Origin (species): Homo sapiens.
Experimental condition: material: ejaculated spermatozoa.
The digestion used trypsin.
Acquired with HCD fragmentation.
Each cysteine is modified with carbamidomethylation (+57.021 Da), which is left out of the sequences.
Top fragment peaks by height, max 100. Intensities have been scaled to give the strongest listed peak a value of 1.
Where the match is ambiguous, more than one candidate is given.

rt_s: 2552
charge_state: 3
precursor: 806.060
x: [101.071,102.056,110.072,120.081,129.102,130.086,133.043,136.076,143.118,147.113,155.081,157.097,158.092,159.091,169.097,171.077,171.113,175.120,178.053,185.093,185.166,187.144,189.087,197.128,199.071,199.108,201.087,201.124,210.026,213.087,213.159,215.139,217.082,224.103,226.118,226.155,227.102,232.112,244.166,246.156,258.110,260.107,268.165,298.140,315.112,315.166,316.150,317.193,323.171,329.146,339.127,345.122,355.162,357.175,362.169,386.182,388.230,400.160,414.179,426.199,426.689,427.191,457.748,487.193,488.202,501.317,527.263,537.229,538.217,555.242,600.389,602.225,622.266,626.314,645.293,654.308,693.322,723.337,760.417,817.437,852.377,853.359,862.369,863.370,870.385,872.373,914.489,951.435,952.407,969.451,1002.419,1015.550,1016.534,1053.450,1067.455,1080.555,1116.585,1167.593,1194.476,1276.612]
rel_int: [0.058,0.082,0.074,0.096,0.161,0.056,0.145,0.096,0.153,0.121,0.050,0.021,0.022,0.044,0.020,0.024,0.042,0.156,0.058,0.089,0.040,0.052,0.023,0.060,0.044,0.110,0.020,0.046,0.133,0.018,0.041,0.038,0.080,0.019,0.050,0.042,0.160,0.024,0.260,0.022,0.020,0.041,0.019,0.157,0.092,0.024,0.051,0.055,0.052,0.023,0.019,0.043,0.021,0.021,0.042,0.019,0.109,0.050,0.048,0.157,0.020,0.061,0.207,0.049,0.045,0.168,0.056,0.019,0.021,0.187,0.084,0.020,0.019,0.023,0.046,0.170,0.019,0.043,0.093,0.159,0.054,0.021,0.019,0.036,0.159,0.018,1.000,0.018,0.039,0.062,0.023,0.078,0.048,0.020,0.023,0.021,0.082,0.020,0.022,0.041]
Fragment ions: [(914.489, "y9"), (457.748, "y9++"), (555.242, "internal PEAQE"), (654.308, "internal PEAQEV"), (501.317, "y5"), (817.437, "y8"), (426.199, "internal PEAQ"), (298.140, "internal PEA"), (175.120, "y1"), (143.118, "a2"), (133.043, "imm. C(cam)"), (388.230, "y4"), (760.417, "y7"), (315.112, "internal PGC"), (600.389, "y6"), (102.056, "imm. E"), (1116.585, "y11"), (1015.550, "y10"), (101.071, "imm. Q"), (527.263, "internal PGCVI"), (317.193, "y3"), (316.150, "internal EVS"), (414.179, "internal PGCV"), (171.113, "b2"), (1276.612, "y12"), (329.146, "internal EAQ"), (246.156, "y2"), (158.092, "y1-NH3"), (357.175, "internal QEV"), (268.165, "b3")]
Peptide: GIPEAQEVSEVCTTPGCVIAAAR as its M+1 isotope (90%)
Modified residues: only the fixed ones
Formula: C100H167N29O36S2
Calculated monoisotopic mass: 2414.1570 Da
Matched intensity: 52%
Organism: Homo sapiens
Observed mass: 2415.158 Da (M+1 peak)
Order not fixed by the main ion series: G1-I2, E4-V11